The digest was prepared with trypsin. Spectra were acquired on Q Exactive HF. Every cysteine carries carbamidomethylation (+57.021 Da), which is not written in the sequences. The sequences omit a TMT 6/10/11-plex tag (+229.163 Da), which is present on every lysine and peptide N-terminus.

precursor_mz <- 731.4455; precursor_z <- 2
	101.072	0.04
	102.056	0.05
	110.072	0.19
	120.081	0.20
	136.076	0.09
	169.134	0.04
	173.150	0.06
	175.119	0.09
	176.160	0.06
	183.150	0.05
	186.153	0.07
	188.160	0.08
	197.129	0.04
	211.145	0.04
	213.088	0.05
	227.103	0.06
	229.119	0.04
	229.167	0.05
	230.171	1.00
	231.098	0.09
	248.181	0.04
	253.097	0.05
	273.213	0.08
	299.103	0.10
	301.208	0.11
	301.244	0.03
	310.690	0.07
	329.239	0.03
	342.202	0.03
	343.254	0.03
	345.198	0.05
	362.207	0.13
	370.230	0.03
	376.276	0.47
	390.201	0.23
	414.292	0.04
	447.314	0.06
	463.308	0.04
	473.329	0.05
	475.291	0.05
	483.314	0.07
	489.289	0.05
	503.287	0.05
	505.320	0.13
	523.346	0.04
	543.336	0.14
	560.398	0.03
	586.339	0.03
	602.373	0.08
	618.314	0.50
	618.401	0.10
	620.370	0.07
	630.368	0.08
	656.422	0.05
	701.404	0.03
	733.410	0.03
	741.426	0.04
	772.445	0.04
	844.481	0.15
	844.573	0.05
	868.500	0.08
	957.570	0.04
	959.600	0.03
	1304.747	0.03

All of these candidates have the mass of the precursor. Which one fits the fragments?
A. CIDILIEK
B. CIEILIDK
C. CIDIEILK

Result: A, CIDILIEK. Matched b and y ions by option: 10 for A, 4 for B and 6 for C.

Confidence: 99%
Peaks accounted for: immonium E = 102.056; tag ion = 230.171; internal-IDI = 342.202; a1 = 362.207; y1 = 376.276; b1 = 390.201; a2 = 475.291; b2 = 503.287; y2 = 505.320; b3 = 618.314; y3 = 618.401; b5 = 844.481; y5 = 844.573; b6 = 957.570; y6 = 959.600